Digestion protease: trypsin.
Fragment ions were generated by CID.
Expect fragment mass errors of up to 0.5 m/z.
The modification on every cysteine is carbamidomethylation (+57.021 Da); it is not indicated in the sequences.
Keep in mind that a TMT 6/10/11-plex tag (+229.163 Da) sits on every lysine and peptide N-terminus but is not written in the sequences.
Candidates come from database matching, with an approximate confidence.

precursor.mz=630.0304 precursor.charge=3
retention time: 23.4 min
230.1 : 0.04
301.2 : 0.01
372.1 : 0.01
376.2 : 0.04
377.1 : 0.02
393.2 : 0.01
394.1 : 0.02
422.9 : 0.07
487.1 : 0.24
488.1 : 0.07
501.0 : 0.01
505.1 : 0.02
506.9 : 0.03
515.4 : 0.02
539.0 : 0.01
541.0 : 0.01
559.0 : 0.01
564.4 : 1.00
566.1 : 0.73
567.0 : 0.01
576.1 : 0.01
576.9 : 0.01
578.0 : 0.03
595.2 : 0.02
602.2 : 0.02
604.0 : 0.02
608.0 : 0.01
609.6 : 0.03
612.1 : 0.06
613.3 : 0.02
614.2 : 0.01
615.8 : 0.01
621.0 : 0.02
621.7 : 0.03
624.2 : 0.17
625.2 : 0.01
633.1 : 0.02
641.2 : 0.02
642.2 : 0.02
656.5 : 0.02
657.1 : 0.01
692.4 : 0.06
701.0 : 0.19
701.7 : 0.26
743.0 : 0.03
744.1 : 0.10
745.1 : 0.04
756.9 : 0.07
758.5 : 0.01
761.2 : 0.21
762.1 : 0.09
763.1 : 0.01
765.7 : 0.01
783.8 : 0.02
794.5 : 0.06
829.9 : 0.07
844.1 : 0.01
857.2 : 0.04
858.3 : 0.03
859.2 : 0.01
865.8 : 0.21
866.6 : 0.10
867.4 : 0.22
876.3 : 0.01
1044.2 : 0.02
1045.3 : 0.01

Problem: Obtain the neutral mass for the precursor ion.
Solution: Take the m/z, subtract 1.00728, multiply what remains by 3, and you get 1887.069 Da.

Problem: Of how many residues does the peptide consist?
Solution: Residue count: 12.

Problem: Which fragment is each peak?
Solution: {"376.2": "y1 +K", "505.1": "y2 +E", "633.1": "y4 +GA", "761.2": "y5 +Q", "1044.2": "y8 +PAD", "701.7": "y9 2+ +K", "794.5": "y11 2+ +AD", "487.1": "b3 +AAD", "422.9": "b4 2+ +K", "506.9": "b6 2+ +PA", "564.4": "b7 2+ +D", "756.9": "b11 2+", "624.2": "parent-H2O 3+", "762.1": "y5 iso1", "1045.3": "y8 iso1"}

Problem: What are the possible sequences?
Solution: AADKPADQGAEK
Estimated probability: 0.99